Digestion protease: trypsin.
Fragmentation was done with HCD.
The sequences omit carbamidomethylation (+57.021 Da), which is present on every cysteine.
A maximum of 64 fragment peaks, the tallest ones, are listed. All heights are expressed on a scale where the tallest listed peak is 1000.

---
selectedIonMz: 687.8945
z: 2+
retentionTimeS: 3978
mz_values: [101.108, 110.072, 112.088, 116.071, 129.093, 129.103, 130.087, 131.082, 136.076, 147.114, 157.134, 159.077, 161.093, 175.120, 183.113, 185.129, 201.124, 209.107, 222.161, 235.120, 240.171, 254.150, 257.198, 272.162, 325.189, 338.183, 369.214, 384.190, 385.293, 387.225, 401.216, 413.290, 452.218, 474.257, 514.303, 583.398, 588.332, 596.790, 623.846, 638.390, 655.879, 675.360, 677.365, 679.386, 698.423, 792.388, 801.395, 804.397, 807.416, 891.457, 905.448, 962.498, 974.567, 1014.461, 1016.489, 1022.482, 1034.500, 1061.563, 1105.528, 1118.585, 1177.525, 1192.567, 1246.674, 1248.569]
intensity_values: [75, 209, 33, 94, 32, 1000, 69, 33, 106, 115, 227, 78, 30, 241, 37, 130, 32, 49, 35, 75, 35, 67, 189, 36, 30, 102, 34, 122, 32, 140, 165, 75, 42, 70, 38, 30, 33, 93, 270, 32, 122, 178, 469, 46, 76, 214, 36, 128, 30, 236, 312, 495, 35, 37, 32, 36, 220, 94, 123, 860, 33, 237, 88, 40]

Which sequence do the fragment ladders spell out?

Precursor record: m/z 687.8945 | charge 2+ | neutral mass 1373.774 Da.

y ions, from the C-terminus, starting at water plus a proton (19.018):
y1 175.120: +156.102 = R
y3 401.216: +226.096 = perhaps E + P (order unknown)
y4 514.303: +113.087 = L/I
y5 677.365: +163.062 = Y
y6 792.388: +115.023 = D
y7 891.457: +99.069 = V
y8 962.498: +71.041 = A
y9 1061.563: +99.065 = V
y10 1118.585: +57.022 = G
y11 1246.674: +128.089 = K
From the last y ion to the whole peptide (MH+): 128.11 = K

In the b series, reading runs from the N-terminus and begins at a proton (1.007):
b2 257.198: +256.191 = tentatively K + K
b 413.290: +156.092 = perhaps R, or G + V (order unknown)
b 583.398: +170.108 = perhaps A + V, or G + L/I (order unknown)
b 698.423: +115.025 = D
b 974.567: +276.144 = perhaps L/I + Y (order unknown)
Gap between the last b ion and the whole peptide (MH+, less water): 382.20 = a stretch of undetermined residues

Partial sequence: KKGVAVDYL[226.096 Da]R. Leu and Ile weigh the same, so both are written L.

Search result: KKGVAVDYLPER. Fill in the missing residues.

226.096: PE, 226.095 by calculation
The peptide's calculated mass is 1373.767 Da.

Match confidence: 0.99
Matched peaks: 101.108: a1, 112.088: Imm-R-17, 136.076: Imm-Y, 175.120: y1, 240.171: b2-17, 257.198: b2, 384.190: y3-17, 385.293: a4, 401.216: y3, 413.290: b4, 514.303: y4, 583.398: b6, 623.846: y11(2+), 677.365: y5, 679.386: p-17(2+), 698.423: b7, 792.388: y6, 891.457: y7, 962.498: y8, 974.567: b9, 1061.563: y9, 1118.585: y10, 1246.674: y11
Apparently also in the isolation window: ALSAETESHIYR (2+), giving 185.129: b2, 272.162: b3, 338.183: y2, 588.332: y4, 675.360: y5, 905.448: y7, 1034.500: y8, 1105.528: y9, 1192.567: y10